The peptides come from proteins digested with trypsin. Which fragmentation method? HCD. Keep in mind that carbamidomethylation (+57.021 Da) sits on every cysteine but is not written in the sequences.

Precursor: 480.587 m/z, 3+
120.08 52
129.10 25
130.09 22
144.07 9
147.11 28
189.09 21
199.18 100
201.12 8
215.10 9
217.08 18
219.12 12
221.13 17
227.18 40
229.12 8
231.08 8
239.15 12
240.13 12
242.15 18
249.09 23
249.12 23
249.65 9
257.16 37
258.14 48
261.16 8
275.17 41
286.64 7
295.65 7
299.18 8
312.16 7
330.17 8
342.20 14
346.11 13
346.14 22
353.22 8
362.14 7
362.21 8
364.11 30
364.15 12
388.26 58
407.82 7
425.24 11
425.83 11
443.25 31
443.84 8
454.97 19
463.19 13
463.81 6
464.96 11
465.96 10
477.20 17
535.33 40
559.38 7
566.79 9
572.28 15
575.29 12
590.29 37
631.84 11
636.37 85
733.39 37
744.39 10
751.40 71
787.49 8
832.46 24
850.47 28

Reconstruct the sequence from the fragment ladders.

Since the precursor at m/z 480.587 has charge 3+, its neutral mass is 1438.739 Da.

y series, C-terminal residue first, counted from water plus a proton (19.018):
y1 147.11: +128.09 = K
y2 275.17: +128.06 = Q
y3 388.26: +113.09 = L/I
y4 535.33: +147.07 = F
y5 636.37: +101.04 = T
y6 751.40: +115.03 = D
y7 850.47: +99.07 = V
The gap from the last y ion to the whole peptide (MH+) is 589.28, which corresponds to a gap of unknown composition

b series, N-terminal end first, starting from the mass of a proton (1.007):
b2 227.18: +226.17 = maybe L/I + L/I
b3 342.20: +115.02 = D
b4 443.25: +101.05 = T
b5 590.29: +147.04 = M(+15.99)

That gives <gap 226.17>DTM(+15.99)VDTFLQK; these steps do not settle the rest. L = Leu or Ile.

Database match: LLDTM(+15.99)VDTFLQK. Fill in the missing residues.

226.17 = LL (calculated 226.168)
Peptide mass: 1438.738 Da (calculated).

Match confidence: very strong
Fragment annotation: y1 (147.11), y2 (275.17), y3 (388.26), y4 (535.33), y5 (636.37), y6 (751.40), y7 (850.47), b2 (227.18), b3 (342.20), b4 (443.25), b5 (590.29), y1-H2O (129.10), y1-NH3 (130.09), y2-H2O (257.16), y2-NH3 (258.14), y6-H2O (733.39), y7-H2O (832.46), b4-H2O (425.24), b5-H2O (572.28), a2 (199.18), int DT-CO (189.09), int LD-CO (201.12), int VD (215.10), int DT (217.08), int TF-CO (221.13), int LD (229.12), int TM(+15.99)-H2O (231.08), int LQ (242.15), int TM(+15.99) (249.09), int TF (249.12), int FL (261.16), int LDT-H2O (312.16), int LDT (330.17), int M(+15.99)VD (362.14), int TFL (362.21), int DTF (364.15), int DTM(+15.99)V (463.19), int LDTM(+15.99) (477.20), Imm-F (120.08)